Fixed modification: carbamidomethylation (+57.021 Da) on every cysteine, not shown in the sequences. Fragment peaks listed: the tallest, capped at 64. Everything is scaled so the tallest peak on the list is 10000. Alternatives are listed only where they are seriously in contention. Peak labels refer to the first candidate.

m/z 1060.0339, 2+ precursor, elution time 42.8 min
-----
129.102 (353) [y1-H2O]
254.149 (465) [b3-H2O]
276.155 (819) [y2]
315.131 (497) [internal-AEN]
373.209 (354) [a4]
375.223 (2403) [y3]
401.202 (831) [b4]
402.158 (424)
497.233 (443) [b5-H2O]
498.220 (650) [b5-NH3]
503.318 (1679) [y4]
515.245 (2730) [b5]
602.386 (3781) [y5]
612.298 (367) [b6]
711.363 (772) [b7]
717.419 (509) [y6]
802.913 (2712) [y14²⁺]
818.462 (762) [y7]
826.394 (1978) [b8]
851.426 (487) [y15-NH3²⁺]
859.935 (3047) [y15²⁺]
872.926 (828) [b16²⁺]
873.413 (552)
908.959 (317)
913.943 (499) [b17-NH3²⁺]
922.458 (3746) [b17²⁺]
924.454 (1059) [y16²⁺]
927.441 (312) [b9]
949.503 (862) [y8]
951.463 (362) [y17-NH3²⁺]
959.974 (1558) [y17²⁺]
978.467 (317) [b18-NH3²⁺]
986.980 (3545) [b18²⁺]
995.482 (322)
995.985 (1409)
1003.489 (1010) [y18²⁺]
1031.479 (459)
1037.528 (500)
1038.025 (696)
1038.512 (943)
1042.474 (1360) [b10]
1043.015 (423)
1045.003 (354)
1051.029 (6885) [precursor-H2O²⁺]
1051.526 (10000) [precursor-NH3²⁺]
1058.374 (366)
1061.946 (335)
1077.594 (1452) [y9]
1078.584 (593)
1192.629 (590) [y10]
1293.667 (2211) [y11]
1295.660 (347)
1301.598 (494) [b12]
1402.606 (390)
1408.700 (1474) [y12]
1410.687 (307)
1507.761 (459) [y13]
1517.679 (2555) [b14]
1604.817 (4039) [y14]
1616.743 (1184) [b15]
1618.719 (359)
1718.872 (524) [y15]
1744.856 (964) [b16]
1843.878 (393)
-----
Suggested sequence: LSAENPVDTDKMTDVKVEK (confident)
Theoretical neutral mass: 2118.0515 Da
Intensity explained: 89%
Bond coverage: 18 of 18
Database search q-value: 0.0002
Source protein: Pre-mRNA-splicing factor ATP-dependent RNA helicase-like protein cdc28 (cdc28, Q10752)
Species: Schizosaccharomyces pombe

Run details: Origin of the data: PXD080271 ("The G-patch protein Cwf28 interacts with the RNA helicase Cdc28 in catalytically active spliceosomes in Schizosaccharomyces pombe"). Source organism: Schizosaccharomyces pombe. The protease here was trypsin. These are HCD spectra acquired on LTQ Orbitrap Elite.